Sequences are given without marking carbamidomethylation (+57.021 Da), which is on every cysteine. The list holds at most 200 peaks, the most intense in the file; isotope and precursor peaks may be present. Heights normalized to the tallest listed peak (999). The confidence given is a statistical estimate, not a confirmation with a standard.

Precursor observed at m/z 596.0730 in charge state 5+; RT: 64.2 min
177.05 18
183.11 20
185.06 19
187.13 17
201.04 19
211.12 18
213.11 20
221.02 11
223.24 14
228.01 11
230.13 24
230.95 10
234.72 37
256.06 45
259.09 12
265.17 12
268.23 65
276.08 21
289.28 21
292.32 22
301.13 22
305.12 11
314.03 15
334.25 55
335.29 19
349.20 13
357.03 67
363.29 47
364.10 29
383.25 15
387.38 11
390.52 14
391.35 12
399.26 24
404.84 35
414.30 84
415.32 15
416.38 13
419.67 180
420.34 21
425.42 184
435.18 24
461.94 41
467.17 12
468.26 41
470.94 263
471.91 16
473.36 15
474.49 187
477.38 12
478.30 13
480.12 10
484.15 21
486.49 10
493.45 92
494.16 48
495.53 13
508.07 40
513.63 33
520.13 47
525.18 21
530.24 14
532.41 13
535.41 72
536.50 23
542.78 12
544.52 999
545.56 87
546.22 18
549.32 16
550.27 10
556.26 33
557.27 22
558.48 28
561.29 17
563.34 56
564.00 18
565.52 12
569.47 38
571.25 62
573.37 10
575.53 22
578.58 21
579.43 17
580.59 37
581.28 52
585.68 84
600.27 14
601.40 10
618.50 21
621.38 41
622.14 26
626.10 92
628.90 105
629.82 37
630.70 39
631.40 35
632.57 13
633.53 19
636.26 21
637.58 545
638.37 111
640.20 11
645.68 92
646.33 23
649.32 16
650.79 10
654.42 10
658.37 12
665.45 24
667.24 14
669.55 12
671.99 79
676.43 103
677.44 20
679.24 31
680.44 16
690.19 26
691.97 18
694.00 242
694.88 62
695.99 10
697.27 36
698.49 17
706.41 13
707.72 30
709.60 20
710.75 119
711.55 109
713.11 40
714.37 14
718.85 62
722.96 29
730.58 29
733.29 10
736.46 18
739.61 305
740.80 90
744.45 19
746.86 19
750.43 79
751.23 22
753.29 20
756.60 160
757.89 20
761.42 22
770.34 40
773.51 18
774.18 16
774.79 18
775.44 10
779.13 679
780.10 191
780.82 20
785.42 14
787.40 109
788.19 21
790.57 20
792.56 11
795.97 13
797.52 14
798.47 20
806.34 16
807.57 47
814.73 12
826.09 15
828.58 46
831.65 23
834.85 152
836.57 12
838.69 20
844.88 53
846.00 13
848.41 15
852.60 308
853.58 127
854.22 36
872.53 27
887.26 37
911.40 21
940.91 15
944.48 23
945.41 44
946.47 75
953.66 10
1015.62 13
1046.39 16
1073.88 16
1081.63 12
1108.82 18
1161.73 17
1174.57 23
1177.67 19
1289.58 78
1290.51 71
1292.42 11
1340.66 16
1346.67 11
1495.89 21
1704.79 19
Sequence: DCAEYALEHAEPLGFWFIDEDHRR
How sure: very high, 99%
Other contenders: nothing close
Modifications: only the fixed ones; Molecular formula: C133H186N36O41S; Mass error: -0.4 ppm; Matched intensity: 42%; Bonds covered: 13 of 23; From protein: Uncharacterized protein (Tb09.160.3800, Q38F25); Organism: Trypanosoma brucei; Order not fixed by the main ion series: D1-C2, A3-E4, Y5-A6, L7-H9, A10-E11, D19-D21, H22-R24
Ion assignments:
  276.08 b2
  414.30 y6²⁺
  468.26 y3
  470.94 y7²⁺
  544.52 y8²⁺
  637.58 y9²⁺
  645.68 b11²⁺
  694.00 b12²⁺
  710.75 y10²⁺
  739.61 y11²⁺
  756.60 y18³⁺
  779.13 b14²⁺
  834.85 y20³⁺
  852.60 b15²⁺
  944.48 y15²⁺
  945.41 b16²⁺
  1289.58 b11
  1290.51 b11+i

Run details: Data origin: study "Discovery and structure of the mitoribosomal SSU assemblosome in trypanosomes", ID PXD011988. organism=Trypanosoma brucei brucei TREU927. Recorded for this sample: strain: TREU927; material: affinity-purified mitoribosomal small subunit assembly intermediate. Digestion: trypsin. Mass spectrometer used: LTQ Orbitrap Elite. The fragment scans are low resolution (about ±0.5 m/z).